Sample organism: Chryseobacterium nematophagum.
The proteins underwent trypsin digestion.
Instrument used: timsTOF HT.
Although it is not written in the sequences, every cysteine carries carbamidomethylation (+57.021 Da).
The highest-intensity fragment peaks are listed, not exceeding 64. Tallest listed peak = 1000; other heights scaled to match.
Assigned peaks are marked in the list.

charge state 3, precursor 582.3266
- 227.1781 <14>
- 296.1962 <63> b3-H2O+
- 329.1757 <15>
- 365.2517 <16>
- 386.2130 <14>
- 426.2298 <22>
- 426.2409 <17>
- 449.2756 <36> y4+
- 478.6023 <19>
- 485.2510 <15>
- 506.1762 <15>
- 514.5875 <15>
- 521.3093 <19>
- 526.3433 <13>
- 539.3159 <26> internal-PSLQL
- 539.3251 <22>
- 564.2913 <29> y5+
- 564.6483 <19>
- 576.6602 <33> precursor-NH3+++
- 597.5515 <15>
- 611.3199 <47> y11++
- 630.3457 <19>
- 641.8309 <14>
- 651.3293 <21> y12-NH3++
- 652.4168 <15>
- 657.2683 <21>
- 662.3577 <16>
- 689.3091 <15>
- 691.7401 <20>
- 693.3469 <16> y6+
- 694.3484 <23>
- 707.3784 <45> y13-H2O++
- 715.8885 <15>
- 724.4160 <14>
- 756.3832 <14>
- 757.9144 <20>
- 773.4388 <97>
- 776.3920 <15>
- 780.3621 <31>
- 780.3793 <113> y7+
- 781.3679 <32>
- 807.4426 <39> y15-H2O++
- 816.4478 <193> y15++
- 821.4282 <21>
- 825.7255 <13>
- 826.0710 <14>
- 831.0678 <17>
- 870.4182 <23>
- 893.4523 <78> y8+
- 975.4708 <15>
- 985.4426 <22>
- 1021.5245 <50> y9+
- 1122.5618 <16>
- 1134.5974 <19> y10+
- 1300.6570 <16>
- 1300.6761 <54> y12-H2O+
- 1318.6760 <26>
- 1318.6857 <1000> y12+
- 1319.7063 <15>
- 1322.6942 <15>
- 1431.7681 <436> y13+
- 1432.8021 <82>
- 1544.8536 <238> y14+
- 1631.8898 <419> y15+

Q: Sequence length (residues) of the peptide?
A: Peptide length = 16 residues.

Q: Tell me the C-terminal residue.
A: K = lysine.

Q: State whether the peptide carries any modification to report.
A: Yes, report deamidation on Q11.

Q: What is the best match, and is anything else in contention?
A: ISILPSLQLSQ(deam)DSSKK
Assignment confidence: 0.98

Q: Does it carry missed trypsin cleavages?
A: Number missed: 1, directly after K15.

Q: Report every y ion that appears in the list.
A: y4, y5, y6, y7, y8, y9, y10, y11, y12, y13, y14 and y15.

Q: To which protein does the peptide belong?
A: Uncharacterized protein (D1631_02835, A0A3M7TBQ4), residues 384 to 399; it is shared, with other genes numbering 1.